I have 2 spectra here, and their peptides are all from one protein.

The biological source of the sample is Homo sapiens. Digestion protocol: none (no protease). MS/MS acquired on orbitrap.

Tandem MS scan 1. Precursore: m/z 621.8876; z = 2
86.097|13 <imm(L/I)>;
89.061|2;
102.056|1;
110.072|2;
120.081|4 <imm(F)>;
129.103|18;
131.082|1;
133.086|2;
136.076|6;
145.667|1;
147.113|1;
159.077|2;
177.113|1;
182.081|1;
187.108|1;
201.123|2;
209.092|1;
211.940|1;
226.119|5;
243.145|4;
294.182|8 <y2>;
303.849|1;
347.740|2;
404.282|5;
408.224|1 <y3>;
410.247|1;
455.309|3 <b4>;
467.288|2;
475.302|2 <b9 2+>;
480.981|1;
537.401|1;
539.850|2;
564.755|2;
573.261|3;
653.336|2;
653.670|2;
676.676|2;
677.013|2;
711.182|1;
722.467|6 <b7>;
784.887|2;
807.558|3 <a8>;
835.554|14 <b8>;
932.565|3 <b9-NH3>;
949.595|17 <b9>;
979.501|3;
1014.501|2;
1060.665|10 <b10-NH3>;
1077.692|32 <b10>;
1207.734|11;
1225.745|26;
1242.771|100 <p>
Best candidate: GRLKGPLLNKF, 0.99

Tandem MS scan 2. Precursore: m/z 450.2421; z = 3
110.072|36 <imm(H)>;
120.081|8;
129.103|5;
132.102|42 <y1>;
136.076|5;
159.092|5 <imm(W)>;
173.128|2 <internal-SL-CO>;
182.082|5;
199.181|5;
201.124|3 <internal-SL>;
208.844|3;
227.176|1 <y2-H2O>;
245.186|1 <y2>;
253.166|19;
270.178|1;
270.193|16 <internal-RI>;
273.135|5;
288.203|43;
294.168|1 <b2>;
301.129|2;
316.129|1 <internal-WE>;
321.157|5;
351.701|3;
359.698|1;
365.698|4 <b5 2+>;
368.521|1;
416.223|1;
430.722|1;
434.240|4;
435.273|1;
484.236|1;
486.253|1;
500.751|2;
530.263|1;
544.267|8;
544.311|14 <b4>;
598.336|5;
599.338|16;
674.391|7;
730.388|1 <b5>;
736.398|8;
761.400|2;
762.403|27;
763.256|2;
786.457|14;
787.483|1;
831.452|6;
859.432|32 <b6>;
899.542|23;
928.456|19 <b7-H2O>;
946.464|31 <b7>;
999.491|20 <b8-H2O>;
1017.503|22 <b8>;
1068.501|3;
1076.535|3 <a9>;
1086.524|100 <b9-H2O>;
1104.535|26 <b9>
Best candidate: HRIHWESASLL, 0.99

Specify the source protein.
Complement C3 (C3, P01024).